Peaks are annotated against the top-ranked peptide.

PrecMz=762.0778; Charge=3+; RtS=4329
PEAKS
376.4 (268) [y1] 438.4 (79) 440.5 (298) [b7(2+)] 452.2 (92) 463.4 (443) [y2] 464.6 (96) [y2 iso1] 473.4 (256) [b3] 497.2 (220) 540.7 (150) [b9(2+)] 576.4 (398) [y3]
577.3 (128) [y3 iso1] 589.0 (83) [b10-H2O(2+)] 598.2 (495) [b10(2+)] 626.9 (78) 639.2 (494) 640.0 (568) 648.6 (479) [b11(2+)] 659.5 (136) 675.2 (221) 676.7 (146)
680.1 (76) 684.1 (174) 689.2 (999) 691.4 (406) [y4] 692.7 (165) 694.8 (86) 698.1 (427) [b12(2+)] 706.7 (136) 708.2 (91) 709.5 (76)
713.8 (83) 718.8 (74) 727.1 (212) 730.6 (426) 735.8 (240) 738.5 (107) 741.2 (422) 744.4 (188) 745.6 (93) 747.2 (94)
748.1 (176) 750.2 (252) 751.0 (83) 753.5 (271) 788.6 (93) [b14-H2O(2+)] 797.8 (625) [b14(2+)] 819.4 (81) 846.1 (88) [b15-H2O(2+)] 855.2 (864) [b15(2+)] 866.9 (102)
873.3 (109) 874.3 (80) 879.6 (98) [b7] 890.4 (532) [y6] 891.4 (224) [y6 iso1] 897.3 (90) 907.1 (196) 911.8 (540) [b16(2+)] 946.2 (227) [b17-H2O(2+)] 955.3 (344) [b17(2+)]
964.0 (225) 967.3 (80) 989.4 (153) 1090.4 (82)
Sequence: [+229.1629]-TAAPGHDLSDTVQADLSK[+229.1629] (secure, 99%)
Modified residues: a TMT 6/10/11-plex tag on the N-terminus and a TMT 6/10/11-plex tag on K18
Calculated monoisotopic mass: 2283.2112 Da
Explained intensity: 49%
From protein: Leucine-rich repeat and calponin homology domain-containing protein 1 (LRCH1, Q9Y2L9)
Taxon: Homo sapiens
Measured neutral mass: 2283.212 Da

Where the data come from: Derived from Homo sapiens. Sample details: run type: fraction series; material: hiPSC-derived pancreatic endocrine cells and adult pancreatic islets (mixed in TMT pool); extract: basic pH reversed-phase peptide fraction. Proteins were subjected to digestion with trypsin. Peptides were fragmented with CID and the spectra were recorded on Orbitrap Fusion. Fragment masses are of low resolution, good to about 0.5 m/z.